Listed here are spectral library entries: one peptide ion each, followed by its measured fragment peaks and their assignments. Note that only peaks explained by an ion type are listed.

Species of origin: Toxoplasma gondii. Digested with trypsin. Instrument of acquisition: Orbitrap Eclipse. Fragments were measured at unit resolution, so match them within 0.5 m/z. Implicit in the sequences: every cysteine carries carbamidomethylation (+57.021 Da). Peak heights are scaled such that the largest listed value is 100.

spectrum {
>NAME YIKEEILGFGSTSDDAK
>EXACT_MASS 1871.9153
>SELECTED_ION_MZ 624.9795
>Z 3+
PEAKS
120.14 99 (immonium F)
129.10 36 (y1-H2O)
136.14 30 (immonium Y)
147.12 19 (y1)
218.17 28 (y2)
333.31 19 (y3)
535.30 29 (y5)
576.00 24 (b10++)
636.32 25 (y6)
663.37 32 (b5)
723.25 52 (y7)
724.30 30 (y7 isotope)
776.53 54 (b6)
777.50 27 (b6 isotope)
780.42 100 (y8)
781.41 39 (y8 isotope)
927.56 29 (y9)
928.45 21 (y9 isotope)
946.64 41 (b8)
984.50 57 (y10)
985.54 23 (y10 isotope)
}
Match probability: 99%

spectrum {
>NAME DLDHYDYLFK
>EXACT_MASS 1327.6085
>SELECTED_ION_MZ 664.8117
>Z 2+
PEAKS
110.07 41 (immonium H)
120.10 100 (immonium F)
129.12 65 (y1-H2O)
136.14 41 (immonium Y)
147.11 84 (y1)
201.10 99 (a2)
229.10 21 (b2)
276.16 25 (y2-H2O)
294.23 66 (y2)
481.22 39 (b4)
493.41 77 (y7++)
550.93 67 (y8++)
570.37 36 (y4)
607.55 34 (y9++)
644.18 34 (b5)
656.03 42 (parent-H2O++)
759.40 47 (b6)
848.62 36 (y6)
922.55 84 (b7)
923.50 35 (b7 isotope)
1035.56 37 (b8)
1100.61 27 (y8)
1101.63 23 (y8 isotope)
}
Match probability: 99%

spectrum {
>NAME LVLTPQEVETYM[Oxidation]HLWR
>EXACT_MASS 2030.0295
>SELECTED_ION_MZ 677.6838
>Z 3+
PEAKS
175.13 15 (y1)
185.16 67 (a2)
213.14 47 (b2)
427.39 14 (b4)
535.87 57 (y12+++)
569.59 16 (y13+++)
611.42 15 (y4)
754.64 15 (y11++)
758.43 13 (y5)
803.13 100 (y12++)
853.79 41 (y13++)
1022.63 11 (y7)
1151.65 17 (y8)
1152.72 11 (y8 isotope)
1250.76 12 (y9)
1379.76 12 (y10)
}
Match probability: 99%

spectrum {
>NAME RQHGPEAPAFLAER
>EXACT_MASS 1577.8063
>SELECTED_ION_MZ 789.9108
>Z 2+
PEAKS
110.05 14 (immonium H)
120.07 14 (immonium F)
129.18 14 (a1)
157.10 26 (y1-H2O)
175.15 74 (y1)
285.23 14 (b2)
304.06 13 (y2)
358.15 13 (y3-NH3)
388.95 23 (b7++)
437.27 14 (b8++)
472.91 27 (b9++)
648.11 19 (y12++)
705.37 24 (b6)
706.44 22 (y6)
758.39 17 (b7-H2O)
776.39 16 (b7)
781.35 100 (parent-H2O++)
874.52 40 (y8)
944.59 13 (b9)
1157.67 18 (y11)
1158.66 14 (y11 isotope)
1176.71 14 (a11)
1405.73 28 (y13-NH3)
}
Match probability: 99%